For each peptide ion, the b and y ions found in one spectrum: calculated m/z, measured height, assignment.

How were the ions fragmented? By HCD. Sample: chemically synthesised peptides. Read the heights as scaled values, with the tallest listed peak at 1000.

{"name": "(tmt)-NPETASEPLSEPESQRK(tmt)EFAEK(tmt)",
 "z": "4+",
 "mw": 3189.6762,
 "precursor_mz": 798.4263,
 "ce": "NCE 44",
 "peaks": [[344.2131, 1000, "b1"], [376.2757, 190, "y1"], [441.2659, 70, "b2"], [505.3183, 70, "y2"], [570.3085, 580, "b3"], [576.3555, 90, "y3"], [603.0087, 40, "y11+++"], [605.3658, 20, "y6++"], [671.3562, 360, "b4"], [723.4238, 80, "y4"], [742.3933, 310, "b5"], [745.0792, 20, "y15+++"], [790.9617, 40, "y9++"], [829.4253, 260, "b6"], [852.4664, 60, "y5"], [904.0093, 150, "y11++"], [958.4679, 260, "b7"], [1012.0466, 50, "y13++"], [1068.5887, 30, "y14++"], [1117.1151, 40, "y15++"], [1209.7244, 20, "y6"]]}

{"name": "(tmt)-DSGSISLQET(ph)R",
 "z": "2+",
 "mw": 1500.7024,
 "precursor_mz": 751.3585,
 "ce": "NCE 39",
 "peaks": [[175.1190, 1000, "y1"], [345.1971, 810, "b1"], [432.2292, 160, "b2"], [489.2506, 170, "b3"], [576.2827, 820, "b4"], [689.3668, 610, "b5"], [776.3987, 910, "b6"], [889.4828, 370, "b7"], [1017.5414, 320, "b8"], [1146.5840, 170, "b9"]]}

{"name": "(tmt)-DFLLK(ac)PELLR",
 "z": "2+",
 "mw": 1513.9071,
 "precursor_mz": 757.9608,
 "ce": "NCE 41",
 "peaks": [[175.1190, 1000, "y1"], [288.2030, 110, "y2"], [345.1971, 990, "b1"], [401.2871, 480, "y3"], [444.7733, 50, "b5++"], [492.2656, 750, "b2"], [605.3496, 990, "b3"], [627.3824, 570, "y5"], [718.4337, 880, "b4"], [797.4880, 280, "y6"], [888.5392, 760, "b5"], [910.5720, 360, "y7"], [1023.6561, 270, "y8"], [1114.6345, 160, "b7"], [1170.7245, 720, "y9"]]}